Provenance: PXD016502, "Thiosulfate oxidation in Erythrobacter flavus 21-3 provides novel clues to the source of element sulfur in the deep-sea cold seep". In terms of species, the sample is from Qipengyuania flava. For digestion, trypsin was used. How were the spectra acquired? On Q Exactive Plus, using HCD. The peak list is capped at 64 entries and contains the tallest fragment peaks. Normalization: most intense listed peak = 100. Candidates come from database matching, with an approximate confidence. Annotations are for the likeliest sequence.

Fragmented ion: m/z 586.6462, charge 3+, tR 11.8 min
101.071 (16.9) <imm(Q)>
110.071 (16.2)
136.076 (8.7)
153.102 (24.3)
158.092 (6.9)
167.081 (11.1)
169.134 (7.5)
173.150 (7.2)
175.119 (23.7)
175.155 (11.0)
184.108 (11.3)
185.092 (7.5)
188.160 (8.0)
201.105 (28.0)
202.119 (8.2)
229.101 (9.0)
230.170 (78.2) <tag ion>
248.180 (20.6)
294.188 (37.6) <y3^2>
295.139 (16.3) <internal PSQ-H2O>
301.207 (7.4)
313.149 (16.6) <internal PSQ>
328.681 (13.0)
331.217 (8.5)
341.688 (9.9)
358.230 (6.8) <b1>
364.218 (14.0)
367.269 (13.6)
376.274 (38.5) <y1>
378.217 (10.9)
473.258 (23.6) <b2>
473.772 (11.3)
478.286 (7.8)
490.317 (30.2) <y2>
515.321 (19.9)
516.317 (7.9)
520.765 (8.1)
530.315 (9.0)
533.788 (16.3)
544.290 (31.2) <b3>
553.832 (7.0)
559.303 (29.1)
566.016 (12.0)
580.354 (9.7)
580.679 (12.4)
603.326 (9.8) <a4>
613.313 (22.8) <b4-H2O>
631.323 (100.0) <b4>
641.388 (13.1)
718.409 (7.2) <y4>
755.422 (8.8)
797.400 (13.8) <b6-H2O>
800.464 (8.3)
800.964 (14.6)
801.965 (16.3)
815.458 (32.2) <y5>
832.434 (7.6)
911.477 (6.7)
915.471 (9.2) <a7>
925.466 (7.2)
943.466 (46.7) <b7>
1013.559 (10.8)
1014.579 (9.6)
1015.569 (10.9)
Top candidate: (tmt)-QDASPSQPMPNK(tmt)
Estimated confidence: 99%
Error: -0.9 ppm; Matched intensity: 49%; Cleavages seen: 9 of 11; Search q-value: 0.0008; Protein: Cell cycle regulatory protein GcrA (gcrA, A0A222ETB5); Position in protein: 102-113; Protein's organism: Qipengyuania flava; Precursor neutral mass: 1756.917 Da; Residues the ladder does not order: P5-Q7